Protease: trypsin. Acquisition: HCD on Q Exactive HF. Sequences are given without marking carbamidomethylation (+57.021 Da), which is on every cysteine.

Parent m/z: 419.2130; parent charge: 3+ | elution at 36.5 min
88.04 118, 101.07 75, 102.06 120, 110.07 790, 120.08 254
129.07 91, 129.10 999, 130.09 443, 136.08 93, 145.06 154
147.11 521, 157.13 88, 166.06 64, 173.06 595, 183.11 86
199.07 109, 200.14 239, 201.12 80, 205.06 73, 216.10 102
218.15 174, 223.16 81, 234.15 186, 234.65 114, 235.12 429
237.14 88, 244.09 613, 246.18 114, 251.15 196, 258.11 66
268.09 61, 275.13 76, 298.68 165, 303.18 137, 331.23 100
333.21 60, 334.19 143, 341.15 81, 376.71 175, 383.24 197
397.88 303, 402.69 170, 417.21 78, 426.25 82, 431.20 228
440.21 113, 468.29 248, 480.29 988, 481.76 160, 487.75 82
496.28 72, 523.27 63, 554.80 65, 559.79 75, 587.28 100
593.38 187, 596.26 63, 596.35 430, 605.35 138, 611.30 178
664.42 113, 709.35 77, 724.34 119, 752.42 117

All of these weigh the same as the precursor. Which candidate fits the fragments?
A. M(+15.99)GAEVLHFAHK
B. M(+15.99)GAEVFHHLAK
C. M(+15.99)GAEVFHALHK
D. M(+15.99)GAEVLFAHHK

Candidate B, M(+15.99)GAEVFHHLAK. How many b and y ions does each candidate match? 6 for A, 12 for B, 10 for C and 6 for D.

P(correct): 99%
Interpreted peaks: 102.06 -> immonium E; 110.07 -> immonium H; 120.08 -> immonium F; 129.10 -> y1-H2O; 130.09 -> y1-NH3; 147.11 -> y1; 200.14 -> y2-H2O; 201.12 -> y2-NH3; 205.06 -> b2; 218.15 -> y2; 234.65 -> y4^2; 258.11 -> int(GAE); 303.18 -> y5^2; 331.23 -> y3; 341.15 -> b4-CH4SO; 376.71 -> y6^2; 397.88 -> p-CH4SO^3; 426.25 -> y7^2; 440.21 -> b5-CH4SO; 468.29 -> y4; 481.76 -> y8-H2O^2; 554.80 -> y10^2; 605.35 -> y5; 724.34 -> b7-CH4SO; 752.42 -> y6